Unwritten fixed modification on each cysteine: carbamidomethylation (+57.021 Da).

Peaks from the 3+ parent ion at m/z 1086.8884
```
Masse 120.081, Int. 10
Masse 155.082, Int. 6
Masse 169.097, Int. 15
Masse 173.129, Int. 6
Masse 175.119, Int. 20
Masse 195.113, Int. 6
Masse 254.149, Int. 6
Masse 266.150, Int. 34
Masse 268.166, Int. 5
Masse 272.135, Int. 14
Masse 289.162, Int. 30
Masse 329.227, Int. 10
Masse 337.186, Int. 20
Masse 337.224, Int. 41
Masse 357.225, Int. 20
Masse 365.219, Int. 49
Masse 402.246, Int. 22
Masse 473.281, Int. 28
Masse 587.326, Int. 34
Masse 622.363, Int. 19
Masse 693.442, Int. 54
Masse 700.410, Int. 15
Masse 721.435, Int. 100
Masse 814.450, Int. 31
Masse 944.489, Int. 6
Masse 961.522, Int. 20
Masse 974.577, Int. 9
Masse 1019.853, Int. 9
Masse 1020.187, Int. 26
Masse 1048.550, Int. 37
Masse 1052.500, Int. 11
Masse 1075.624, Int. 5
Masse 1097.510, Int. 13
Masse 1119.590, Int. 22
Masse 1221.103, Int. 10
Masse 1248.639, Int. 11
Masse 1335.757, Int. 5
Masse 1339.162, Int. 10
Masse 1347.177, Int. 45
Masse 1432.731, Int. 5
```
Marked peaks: 721.435 b7; 693.442 a7; 365.219 int. VPPA; 1048.550 y9; 266.150 int. PPA; 587.326 y5; 814.450 y7; 289.162 y2; 473.281 y4; 402.246 y3; 1119.590 y10; 357.225 b3; 175.119 y1; 961.522 y8; 622.363 b6; 700.410 y6; 169.097 int. PA; 272.135 y2-NH3; 1248.639 y11; 120.081 F immonium; 329.227 a3; 974.577 b10; 944.489 y8-NH3; 195.113 int. PP; 254.149 int. VPG; 155.082 int. PG; 1075.624 b11; 268.166 int. PAV
Putative IDs:
1) RTVPPAVPGVTFLSGGQSEEEASFNLNAINR with an M+1 precursor (80%)
2) RTVPPAVPGVTFLSGGQ[Deamidated]SEEEASFNLNAINR (10%)
Either deamidation, or the instrument picked a heavier isotope.
Protein: Fructose-bisphosphate aldolase C (ALDOC, P09972); Precursor neutral mass: 3257.643 Da (M+1 peak)

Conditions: The sample was obtained from Homo sapiens. The digestion used trypsin. The technique used to fragment the peptides was HCD.